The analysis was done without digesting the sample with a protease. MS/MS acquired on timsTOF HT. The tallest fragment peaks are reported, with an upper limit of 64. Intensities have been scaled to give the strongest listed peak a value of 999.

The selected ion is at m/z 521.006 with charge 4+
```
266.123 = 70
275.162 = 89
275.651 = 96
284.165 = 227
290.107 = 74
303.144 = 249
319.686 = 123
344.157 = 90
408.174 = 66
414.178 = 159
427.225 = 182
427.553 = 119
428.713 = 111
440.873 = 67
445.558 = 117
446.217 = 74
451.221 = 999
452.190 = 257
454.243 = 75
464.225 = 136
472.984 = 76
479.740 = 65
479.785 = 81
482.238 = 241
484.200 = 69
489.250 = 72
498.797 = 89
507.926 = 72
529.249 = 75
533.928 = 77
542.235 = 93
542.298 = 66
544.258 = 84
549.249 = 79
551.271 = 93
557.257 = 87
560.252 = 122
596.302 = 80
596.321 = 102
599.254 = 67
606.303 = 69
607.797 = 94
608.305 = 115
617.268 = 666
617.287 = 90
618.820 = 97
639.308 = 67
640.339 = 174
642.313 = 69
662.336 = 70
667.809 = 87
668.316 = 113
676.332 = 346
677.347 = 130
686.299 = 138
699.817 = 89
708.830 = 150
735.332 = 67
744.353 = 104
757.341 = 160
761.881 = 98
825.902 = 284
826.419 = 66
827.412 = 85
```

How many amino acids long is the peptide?
Its length is 17 residues.

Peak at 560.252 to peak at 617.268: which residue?
Observed 57.016, residue mass 57.021, matched to glycine (G).

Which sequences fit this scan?
HKSEIAHRYNDLGEQHF, near certain

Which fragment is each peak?
int QH 266.123
y_2+ 303.144
y_3-NH3+ 414.178
b_11+++ 451.221
int GEQH 452.190
a_4+ 454.243
b_4-H2O+ 464.225
b_4+ 482.238
b_13+++ 507.926
y_13+++ 533.928
y_4-H2O+ 542.235
y_4+ 560.252
y_5-H2O+ 599.254
y_5+ 617.268
b_10++ 618.820
b_16+++ 639.308
b_11-NH3++ 667.809
b_11-NH3++ isotope 668.316
b_11++ 676.332
y_11-NH3++ 699.817
y_12-NH3++ 735.332
b_14++ 825.902

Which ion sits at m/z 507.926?
m/z 507.926 is assigned as b_13+++, that is, the first 13 residues (HKSEIAHRYNDLG), charge 3+.

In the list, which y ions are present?
y2, y4, y5 and y13.

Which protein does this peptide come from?
Albumin (Alb, P07724), residues 27 to 43.

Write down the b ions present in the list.
b4, b10, b11, b13, b14 and b16.